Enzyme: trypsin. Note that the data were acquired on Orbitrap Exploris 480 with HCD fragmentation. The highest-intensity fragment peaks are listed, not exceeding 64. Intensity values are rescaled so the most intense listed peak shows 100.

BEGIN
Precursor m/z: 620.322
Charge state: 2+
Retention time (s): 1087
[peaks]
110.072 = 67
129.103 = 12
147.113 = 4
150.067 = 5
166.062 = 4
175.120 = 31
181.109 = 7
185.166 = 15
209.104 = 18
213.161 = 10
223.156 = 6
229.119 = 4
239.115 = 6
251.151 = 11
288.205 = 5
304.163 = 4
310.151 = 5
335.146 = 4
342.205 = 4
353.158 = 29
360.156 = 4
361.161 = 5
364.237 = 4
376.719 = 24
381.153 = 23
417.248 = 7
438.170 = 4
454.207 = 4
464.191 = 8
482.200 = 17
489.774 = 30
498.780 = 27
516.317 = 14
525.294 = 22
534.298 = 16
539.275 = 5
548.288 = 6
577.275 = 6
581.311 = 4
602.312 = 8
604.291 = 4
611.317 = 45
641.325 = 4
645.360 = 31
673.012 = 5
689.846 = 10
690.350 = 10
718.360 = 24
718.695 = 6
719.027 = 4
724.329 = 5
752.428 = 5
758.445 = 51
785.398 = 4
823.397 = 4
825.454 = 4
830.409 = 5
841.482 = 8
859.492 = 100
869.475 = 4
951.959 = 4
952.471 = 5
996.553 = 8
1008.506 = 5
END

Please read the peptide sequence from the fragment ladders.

In neutral form, the 2+ precursor at m/z 620.322 has a mass of 1238.629 Da.

y ions in order from the C-terminus, measured from water plus a proton (19.018):
y1 175.120: +156.102 = R
y2 304.163: +129.043 = E
y3 417.248: +113.085 = L/I
y4 516.317: +99.069 = V
y5 645.360: +129.043 = E
y6 758.445: +113.085 = L/I
y7 859.492: +101.047 = T
y8 996.553: +137.061 = H
Whole peptide (MH+) minus the last y ion: 243.08 = a gap (could be D + Q, or E + N, or G + W, in either order)

b ions in order from the N-terminus, measured from a proton (1.007):
b? 381.153: +380.146 = an open gap
b? 482.200: +101.047 = T
b? 724.329: +242.129 = a gap (could be E + L/I, or K + N, in either order)
b? 823.397: +99.068 = V
Last b -> MH+ - H2O (whole peptide): 398.23 = an open gap

These singly charged ions give only part of the sequence: (243.08 Da)HTLEVLER. I and L are not distinguished.

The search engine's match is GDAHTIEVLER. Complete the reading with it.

243.08 = GDA (calculated 243.086)
Total: 1238.626 Da calculated, 1238.629 Da from the precursor.

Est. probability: 99%
Peak annotations: 175.120 (y1 +R); 304.163 (y2 +E); 417.248 (y3 +L); 516.317 (y4 +V); 645.360 (y5 +E); 758.445 (y6 +I); 859.492 (y7 +T); 996.553 (y8 +H); 498.780 (y8^2); 534.298 (y9^2 +A); 381.153 (b4); 482.200 (b5 +T); 724.329 (b7 +IE); 823.397 (b8 +V); 841.482 (y7-H2O); 489.774 (y8-H2O^2); 525.294 (y9-H2O^2); 464.191 (b5-H2O); 577.275 (b6-H2O); 353.158 (a4); 454.207 (a5); 611.317 (prec-H2O^2); 181.109 (internal-AH-CO); 185.166 (internal-VL-CO); 209.104 (internal-AH); 213.161 (internal-VL); 229.119 (internal-EV); 239.115 (internal-HT); 310.151 (internal-AHT); 342.205 (internal-IEV); 110.072 (imm H)